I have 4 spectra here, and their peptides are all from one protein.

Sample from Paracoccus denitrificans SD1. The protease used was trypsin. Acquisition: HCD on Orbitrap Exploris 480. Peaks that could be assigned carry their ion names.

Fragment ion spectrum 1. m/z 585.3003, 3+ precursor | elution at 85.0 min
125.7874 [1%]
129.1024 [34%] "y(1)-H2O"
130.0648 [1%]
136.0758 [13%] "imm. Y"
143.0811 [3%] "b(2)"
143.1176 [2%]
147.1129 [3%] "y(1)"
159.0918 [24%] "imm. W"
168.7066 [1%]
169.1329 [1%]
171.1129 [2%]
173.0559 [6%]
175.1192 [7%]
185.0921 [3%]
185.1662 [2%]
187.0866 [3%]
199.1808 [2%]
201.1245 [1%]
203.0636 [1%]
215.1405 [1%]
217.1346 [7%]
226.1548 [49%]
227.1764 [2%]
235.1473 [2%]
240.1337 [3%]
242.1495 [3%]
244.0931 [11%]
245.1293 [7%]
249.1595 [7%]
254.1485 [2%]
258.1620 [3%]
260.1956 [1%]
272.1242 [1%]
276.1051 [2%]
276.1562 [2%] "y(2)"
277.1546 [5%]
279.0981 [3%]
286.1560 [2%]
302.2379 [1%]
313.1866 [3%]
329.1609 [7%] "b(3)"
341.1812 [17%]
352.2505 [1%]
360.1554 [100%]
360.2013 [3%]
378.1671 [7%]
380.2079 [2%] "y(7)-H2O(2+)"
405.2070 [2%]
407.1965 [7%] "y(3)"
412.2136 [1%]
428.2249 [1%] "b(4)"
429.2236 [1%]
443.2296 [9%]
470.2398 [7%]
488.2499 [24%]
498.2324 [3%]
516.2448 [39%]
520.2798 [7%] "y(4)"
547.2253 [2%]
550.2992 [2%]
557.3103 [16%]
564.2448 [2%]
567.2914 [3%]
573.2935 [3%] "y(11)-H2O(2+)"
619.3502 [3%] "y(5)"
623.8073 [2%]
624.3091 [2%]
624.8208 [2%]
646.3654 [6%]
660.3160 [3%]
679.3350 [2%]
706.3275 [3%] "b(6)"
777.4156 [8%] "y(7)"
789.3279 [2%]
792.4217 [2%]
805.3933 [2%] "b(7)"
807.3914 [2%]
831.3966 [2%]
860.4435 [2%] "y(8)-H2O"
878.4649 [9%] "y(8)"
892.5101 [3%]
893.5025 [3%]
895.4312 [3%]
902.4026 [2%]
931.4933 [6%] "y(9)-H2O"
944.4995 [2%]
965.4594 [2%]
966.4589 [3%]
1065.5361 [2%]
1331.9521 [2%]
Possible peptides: {"AAWVYDVATGTVLMEK": "99%"}

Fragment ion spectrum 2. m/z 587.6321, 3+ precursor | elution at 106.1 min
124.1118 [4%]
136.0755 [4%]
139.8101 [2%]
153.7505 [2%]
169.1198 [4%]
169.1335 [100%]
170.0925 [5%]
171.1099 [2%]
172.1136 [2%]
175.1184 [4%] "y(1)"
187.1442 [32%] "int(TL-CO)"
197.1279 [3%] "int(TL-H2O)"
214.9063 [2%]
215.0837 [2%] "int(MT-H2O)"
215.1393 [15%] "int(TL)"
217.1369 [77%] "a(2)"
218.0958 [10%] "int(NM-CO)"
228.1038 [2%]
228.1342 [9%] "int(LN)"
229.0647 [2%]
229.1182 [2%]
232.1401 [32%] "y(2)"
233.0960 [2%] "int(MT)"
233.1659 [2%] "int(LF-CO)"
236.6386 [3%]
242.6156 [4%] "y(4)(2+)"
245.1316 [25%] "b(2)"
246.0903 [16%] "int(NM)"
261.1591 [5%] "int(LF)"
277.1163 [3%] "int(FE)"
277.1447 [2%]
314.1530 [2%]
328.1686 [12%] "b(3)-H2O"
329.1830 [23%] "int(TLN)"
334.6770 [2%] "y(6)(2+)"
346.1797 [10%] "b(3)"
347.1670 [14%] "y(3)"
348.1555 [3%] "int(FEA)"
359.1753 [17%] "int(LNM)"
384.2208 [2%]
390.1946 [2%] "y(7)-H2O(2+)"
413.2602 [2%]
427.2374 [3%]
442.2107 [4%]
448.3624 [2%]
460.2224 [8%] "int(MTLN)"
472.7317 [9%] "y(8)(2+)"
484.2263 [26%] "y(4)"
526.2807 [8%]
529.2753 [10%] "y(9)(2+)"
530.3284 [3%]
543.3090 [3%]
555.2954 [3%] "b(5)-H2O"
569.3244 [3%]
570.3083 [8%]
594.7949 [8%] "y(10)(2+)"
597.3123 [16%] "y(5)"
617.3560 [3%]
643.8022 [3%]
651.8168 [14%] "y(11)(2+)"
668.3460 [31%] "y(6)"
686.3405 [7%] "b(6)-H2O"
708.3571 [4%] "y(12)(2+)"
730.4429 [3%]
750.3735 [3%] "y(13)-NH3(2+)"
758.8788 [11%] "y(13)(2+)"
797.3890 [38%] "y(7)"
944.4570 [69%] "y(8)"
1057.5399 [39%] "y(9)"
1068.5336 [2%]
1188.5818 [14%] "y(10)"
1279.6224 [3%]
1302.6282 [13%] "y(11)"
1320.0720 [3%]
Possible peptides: {"LMTLNMLFEALHDGR": "99%"}

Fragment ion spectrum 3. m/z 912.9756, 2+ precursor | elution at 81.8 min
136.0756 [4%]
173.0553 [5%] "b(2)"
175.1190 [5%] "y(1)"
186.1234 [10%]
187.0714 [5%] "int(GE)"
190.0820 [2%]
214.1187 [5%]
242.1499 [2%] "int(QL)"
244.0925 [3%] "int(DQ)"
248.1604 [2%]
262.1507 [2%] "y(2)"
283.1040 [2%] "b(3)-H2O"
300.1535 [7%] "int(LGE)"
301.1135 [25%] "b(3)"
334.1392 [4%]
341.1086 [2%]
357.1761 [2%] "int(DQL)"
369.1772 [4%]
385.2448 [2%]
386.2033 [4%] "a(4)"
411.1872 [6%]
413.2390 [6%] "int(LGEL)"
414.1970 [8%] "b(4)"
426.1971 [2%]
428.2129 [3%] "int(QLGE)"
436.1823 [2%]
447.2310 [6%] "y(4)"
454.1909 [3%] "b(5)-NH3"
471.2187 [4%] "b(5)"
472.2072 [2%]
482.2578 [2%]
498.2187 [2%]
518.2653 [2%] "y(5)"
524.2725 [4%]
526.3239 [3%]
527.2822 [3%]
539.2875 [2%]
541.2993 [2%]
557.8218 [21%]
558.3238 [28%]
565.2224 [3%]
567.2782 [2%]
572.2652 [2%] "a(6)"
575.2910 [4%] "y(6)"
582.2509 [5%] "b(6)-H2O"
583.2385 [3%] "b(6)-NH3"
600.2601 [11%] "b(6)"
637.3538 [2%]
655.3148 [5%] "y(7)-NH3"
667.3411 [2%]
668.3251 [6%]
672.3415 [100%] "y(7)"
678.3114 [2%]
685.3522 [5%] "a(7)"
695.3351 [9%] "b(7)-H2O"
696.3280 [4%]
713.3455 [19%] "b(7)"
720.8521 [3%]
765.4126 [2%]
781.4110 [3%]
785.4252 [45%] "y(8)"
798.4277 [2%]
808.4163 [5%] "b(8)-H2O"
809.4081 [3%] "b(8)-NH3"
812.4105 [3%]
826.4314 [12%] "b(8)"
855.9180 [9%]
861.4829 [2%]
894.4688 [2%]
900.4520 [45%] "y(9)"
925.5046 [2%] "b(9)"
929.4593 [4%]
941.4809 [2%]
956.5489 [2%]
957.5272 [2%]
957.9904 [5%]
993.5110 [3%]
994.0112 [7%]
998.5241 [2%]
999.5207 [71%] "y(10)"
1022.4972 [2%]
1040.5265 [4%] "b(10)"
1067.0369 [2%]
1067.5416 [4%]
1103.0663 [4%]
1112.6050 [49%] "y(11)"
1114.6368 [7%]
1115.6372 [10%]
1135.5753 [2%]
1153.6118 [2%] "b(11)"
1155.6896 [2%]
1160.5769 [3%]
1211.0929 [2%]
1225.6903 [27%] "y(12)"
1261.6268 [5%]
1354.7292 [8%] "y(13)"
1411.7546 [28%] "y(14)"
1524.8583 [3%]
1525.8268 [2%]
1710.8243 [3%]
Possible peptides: {"GDQLGELIVDIPGAGQSR": "99%"}

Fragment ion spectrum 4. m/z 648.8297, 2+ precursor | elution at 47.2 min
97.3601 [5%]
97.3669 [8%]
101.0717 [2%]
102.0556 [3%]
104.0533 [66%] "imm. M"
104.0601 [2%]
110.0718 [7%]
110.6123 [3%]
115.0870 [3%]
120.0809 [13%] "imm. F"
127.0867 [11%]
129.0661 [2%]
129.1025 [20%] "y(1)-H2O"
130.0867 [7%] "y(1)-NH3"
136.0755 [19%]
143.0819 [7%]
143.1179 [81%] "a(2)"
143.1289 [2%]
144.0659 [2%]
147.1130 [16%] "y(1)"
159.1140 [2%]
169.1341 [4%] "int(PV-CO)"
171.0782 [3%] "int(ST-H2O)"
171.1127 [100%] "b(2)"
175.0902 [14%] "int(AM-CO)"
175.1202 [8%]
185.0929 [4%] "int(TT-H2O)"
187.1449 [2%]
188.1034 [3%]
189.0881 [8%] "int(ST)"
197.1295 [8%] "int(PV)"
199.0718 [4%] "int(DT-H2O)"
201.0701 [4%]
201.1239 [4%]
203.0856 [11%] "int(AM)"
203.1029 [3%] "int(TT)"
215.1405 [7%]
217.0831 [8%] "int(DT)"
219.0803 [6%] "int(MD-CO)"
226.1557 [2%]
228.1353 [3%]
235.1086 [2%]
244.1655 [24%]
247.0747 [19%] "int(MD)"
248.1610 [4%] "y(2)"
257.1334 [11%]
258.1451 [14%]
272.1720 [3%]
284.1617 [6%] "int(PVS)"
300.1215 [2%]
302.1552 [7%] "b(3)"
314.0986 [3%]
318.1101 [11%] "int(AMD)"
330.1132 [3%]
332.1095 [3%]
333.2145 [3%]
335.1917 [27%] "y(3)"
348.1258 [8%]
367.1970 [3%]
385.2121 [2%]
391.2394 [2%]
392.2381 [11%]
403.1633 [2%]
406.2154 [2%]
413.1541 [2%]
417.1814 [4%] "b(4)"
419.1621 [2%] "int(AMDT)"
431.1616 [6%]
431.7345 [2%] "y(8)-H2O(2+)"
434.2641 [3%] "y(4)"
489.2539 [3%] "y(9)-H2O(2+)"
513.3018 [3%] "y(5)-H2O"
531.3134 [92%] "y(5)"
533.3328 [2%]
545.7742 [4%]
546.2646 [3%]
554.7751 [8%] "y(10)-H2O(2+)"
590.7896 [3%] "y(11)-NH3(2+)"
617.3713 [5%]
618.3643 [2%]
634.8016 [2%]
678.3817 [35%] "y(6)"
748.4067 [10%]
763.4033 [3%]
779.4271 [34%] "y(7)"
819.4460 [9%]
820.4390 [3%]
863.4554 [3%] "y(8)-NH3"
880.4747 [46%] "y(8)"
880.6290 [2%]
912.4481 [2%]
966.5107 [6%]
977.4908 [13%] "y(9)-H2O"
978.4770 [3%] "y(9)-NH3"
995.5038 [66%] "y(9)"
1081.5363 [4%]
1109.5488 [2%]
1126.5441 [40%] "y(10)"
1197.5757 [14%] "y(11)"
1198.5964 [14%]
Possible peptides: {"VAMDTTFPVSTK": "99%"}

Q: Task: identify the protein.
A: serine-type D-Ala-D-Ala carboxypeptidase (Pden_2143, A1B3Z1).

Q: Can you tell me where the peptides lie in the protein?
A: AAWVYDVATGTVLMEK (28-43), LMTLNMLFEALHDGR (57-71), VAMDTTFPVSTK (72-83), GDQLGELIVDIPGAGQSR (333-350).

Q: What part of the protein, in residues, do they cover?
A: The peptides cover 61 of the 385 residues, i.e. 16%.